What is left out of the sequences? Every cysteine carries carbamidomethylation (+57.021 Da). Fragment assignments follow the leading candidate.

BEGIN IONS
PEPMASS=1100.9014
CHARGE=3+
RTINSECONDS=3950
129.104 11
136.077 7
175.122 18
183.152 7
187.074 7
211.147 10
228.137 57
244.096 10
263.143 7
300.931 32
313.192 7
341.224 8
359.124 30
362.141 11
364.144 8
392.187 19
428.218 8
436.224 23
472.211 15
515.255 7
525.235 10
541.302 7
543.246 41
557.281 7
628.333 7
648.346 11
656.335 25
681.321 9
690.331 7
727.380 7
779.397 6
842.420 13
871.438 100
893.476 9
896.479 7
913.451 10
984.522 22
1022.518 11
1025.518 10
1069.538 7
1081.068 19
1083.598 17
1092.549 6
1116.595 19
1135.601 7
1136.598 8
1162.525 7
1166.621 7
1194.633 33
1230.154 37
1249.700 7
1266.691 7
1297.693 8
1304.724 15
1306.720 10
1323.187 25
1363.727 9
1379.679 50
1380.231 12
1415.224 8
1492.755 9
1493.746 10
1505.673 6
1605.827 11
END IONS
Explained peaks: 648.35 is y6 | 1379.68 is y12 | 690.33 is y12++ | 1492.76 is y13 | 1605.83 is y14 | 1081.07 is y20++ | 1116.60 is y21++ | 1194.63 is y23++ | 1230.15 is y24++ | 1323.19 is y25++ | 187.07 is b2 | 244.10 is b3 | 359.12 is b4 | 472.21 is b5 | 543.25 is b6 | 656.34 is b7 | 842.42 is b8 | 913.45 is b9 | 1069.54 is b11 | 129.10 is y1-H2O | 681.32 is y12-H2O++ | 525.24 is b6-H2O | 515.26 is a6 | 228.14 is AGV internal | 1493.75 is y13 isotope
Peptide matches:
1. DAGDIALWAGVAGGAEQIIIPEKDFDMAEVAK (fairly high)
Formula: C147H230N36O48S
Monoisotopic mass: 3299.6384 Da
Share of listed intensity explained: 50%
Order not shown by the fragments: D1-A2, G10-V11, G13-I18, P21-D26, M27-K32

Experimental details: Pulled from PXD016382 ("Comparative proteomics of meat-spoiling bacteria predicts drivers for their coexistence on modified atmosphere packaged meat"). Conditions of this sample: material: bacterial cells; medium: meat simulation medium; time: exponential growth phase. Digestion protease: trypsin. The fragmentation method was HCD, and the measurements were made on Q Exactive HF-X.